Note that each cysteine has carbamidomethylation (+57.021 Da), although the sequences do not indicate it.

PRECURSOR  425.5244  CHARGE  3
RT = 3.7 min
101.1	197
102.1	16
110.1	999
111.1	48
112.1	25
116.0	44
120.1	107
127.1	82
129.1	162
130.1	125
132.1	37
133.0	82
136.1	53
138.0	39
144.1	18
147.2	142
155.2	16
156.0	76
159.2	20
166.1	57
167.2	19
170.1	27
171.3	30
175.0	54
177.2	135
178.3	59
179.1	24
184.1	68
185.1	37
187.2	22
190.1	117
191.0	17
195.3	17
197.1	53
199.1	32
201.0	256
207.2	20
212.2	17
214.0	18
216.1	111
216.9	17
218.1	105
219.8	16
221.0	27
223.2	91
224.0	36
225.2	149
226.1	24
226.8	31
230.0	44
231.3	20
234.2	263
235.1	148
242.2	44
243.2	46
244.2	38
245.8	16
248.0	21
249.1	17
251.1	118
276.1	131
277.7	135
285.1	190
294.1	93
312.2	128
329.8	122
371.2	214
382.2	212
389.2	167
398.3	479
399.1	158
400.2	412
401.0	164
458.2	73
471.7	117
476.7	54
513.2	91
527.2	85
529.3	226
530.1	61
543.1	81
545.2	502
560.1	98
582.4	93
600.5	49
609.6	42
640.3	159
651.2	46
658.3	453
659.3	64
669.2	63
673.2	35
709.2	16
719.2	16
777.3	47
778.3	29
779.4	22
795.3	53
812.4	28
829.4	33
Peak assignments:
147.2 y_1 +K
234.2 y_2 +S
371.2 y_3 +H
458.2 y_4 +S
545.2 y_5 +S
658.3 y_6 +I
329.8 y_6^2
795.3 y_7 +H
398.3 y_7^2
471.7 y_8^2 +F
529.3 y_9^2 +D
218.1 b_2 +GC
129.1 y_1-H2O
216.1 y_2-H2O
527.2 y_5-H2O
400.2 b_7-H2O^2
190.1 a_2
110.1 Imm-H
120.1 Imm-F
659.3 y_6 13C
Shortlist:
  GCDFHISSHSK [very high, 99%]
Modifications: only the fixed ones
Formula: C53H79N17O18S
Calculated mass: 1273.5510 Da
Precursor error: +0.3 ppm
Share of listed intensity explained: 48%
Backbone bonds with an ion: 9 of 10
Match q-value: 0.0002
Precursor neutral mass: 1273.551 Da

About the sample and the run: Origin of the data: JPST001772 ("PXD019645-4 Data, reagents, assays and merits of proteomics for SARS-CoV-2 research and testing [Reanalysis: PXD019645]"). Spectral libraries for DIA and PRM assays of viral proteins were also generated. The digestion used trypsin. Mass spectrometer used: Orbitrap Fusion Lumos. The fragment scans are low resolution (about ±0.5 m/z).